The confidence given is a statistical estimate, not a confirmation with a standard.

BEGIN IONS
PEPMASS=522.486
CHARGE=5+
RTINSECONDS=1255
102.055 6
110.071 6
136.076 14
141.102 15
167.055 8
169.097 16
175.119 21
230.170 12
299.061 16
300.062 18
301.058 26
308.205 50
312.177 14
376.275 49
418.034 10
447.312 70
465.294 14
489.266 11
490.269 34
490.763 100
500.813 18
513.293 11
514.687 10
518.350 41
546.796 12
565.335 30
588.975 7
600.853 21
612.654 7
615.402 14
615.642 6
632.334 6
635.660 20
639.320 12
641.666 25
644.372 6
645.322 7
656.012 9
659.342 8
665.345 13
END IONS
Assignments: 376.275: y1+ +K[TMT6plex] | 447.312: y2+ +A | 518.350: y3+ +A | 615.402: y4+ +P | 308.205: y4++ | 546.796: y9++ | 465.294: b5++ | 500.813: b6++ +A | 565.335: b7++ +E | 600.853: b8++ +A | 644.372: b9++ +S | 489.266: y8-H2O++ | 141.102: int AP-CO | 169.097: int AP | 102.055: imm. E | 230.170: cleaved tag
Putative IDs: {"[TMT6plex]-K[TMT6plex]AEAAAEASQTPEASAPAAK[TMT6plex], carrying a sodium ion in place of a proton (+21.982 Da) at an undetermined site": "90%"}
Source protein: Small ribosomal subunit protein uS2 (rpsB, A0A6P1ZKW0)

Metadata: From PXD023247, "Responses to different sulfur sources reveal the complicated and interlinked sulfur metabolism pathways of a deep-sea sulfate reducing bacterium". In terms of species, the sample is from Oceanidesulfovibrio marinus. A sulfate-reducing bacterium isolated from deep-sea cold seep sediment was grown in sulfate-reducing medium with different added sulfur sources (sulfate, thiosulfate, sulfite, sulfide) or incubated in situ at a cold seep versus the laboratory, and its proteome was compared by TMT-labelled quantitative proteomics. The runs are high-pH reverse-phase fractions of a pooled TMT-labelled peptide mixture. Recorded for this sample: run type: fraction series; strain: CS1; material: cells. Digestion protease: trypsin. Setup: Q Exactive Plus, HCD.